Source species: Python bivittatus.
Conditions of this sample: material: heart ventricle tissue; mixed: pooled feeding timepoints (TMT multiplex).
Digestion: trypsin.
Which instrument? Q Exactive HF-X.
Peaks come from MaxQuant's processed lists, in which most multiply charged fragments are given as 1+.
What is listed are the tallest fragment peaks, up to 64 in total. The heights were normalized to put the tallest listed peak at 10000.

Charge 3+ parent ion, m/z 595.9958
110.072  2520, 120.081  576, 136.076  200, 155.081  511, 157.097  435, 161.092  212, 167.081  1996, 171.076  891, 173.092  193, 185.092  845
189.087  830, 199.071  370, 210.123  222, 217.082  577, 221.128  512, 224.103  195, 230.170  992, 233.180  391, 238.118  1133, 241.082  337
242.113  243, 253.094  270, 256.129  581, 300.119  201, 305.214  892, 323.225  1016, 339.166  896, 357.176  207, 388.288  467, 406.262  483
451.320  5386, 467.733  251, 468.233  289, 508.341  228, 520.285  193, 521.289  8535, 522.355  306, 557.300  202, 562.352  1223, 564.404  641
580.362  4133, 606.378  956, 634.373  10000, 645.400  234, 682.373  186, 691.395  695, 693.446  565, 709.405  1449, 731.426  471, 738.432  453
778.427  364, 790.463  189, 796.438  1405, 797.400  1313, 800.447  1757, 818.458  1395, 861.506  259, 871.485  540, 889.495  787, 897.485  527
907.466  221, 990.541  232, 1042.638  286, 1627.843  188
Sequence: [TMTpro]-TDIPSATSEEK[TMTpro]
Reliability: confident, 99%
Modified residues: a TMTpro tag on the N-terminus and a TMTpro tag on K11
Elemental formula: C64[13C]14H130N14[15N]4O28
Precursor error: +0.1 ppm
Matched intensity: 78%
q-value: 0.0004
Species: Python bivittatus
Residues whose order the peaks leave open: none
Peak annotations: {"b3": 634.373, "b2": 521.289, "y1": 451.320, "y2": 580.362, "int. PS-H2O": 167.081, "b5-H2O": 800.447, "y3": 709.405, "y4": 796.438, "b5": 818.458, "y2-H2O": 562.352, "int. PSA-H2O": 238.118, "a3": 606.378, "intact tag": 305.214, "int. TS-H2O": 171.076, "int. PS": 185.092, "int. TS": 189.087, "b6": 889.495, "y3-H2O": 691.395, "int. PSA": 256.129, "int. SE": 217.082, "b6-H2O": 871.485, "y5": 897.485, "int. AT-H2O": 155.081, "b1": 406.262, "b4": 731.426, "int. PS-CO": 157.097, "int. SE-H2O": 199.071, "y4-H2O": 778.427, "a6": 861.506, "b7": 990.541, "int. TS-CO": 161.092, "int. PSAT": 357.176, "int. AT": 173.092, "a5": 790.463}